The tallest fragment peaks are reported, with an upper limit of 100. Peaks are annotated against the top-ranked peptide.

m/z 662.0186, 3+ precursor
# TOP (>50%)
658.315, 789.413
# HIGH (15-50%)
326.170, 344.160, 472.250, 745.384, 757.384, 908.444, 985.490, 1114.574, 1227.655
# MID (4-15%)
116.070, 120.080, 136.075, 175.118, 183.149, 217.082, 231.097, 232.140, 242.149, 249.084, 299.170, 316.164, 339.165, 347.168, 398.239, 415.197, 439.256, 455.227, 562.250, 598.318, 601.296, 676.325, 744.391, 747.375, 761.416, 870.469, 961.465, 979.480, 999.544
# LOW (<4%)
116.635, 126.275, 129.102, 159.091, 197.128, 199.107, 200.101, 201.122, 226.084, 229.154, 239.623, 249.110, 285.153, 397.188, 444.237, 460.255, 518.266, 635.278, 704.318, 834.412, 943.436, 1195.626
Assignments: 120.080 imm. F | 175.118 y1 | 326.170 b3-NH3 | 439.256 IPLD internal | 455.227 y4-NH3 | 472.250 y4 | 598.318 y11++ | 601.296 y5 | 658.315 y6 | 676.325 b6 | 757.384 y7 | 761.416 a7 | 789.413 b7 | 870.469 y8 | 985.490 y9 | 999.544 b9 | 1114.574 b10 | 1195.626 y11 | 1227.655 b11
Match: KVDGFEIPLDLVGEPAER (99%)
Modifications: none
Elemental formula: C89H142N22O29
Error: +1.3 ppm
Intensity explained: 62%
Backbone bonds with an ion: 9 of 17
From protein: NAD(P)-binding domain-containing protein (KIW84_024032, A0A9D4YFR8)
Measured neutral mass: 1983.034 Da
Stretches of unproven order: K1-E6, P8-L9, P15-E17

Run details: The sample under study is from Lathyrus oleraceus. Recorded for this sample: material: chloroplast membrane fraction; extract: sucrose gradient membrane fraction, in-gel tryptic digest. The digest was prepared with trypsin. The instrument in this experiment was Orbitrap Eclipse.